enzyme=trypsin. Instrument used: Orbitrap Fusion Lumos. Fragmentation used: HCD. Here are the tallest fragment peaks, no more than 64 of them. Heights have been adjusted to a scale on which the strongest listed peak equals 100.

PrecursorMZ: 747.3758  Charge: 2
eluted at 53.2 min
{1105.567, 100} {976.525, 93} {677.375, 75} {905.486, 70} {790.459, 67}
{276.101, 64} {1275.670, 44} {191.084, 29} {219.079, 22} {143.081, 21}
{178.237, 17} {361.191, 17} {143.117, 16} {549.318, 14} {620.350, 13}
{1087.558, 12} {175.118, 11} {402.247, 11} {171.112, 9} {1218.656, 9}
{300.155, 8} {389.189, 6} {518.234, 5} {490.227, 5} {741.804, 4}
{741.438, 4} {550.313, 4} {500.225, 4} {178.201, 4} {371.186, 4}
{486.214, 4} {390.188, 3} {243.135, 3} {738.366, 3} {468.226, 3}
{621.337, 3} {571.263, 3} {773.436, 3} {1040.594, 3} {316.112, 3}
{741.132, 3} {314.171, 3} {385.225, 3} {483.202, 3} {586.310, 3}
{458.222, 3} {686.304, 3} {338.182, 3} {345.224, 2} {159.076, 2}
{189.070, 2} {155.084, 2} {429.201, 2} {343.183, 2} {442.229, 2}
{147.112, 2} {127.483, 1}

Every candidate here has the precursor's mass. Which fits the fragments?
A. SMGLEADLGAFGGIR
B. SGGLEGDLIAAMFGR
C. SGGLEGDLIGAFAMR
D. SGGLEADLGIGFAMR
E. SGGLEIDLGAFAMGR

Choice A, SMGLEADLGAFGGIR. The counts of b and y ions that match are 16 for A, 1 for B, 1 for C, 1 for D and 1 for E.

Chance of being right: 0.99
What each peak is: 1105.567 (y11) | 976.525 (y10) | 677.375 (y7) | 905.486 (y9) | 790.459 (y8) | 276.101 (b3) | 1275.670 (y13) | 191.084 (a2) | 219.079 (b2) | 361.191 (a4) | 143.117 (int(GL-CO)) | 549.318 (y5) | 620.350 (y6) | 1087.558 (y11-H2O) | 175.118 (y1) | 402.247 (y4) | 171.112 (int(GL)) | 1218.656 (y12) | 300.155 (int(GLE)) | 389.189 (b4) | 518.234 (b5) | 500.225 (b5-H2O) | 243.135 (int(LE)) | 738.366 (prec-H2O²⁺) | 571.263 (b6-H2O) | 773.436 (y8-NH3) | 316.112 (int(EAD)) | 314.171 (int(LEA)) | 385.225 (y4-NH3) | 345.224 (y3) | 189.070 (int(MG)) | 429.201 (int(LEAD))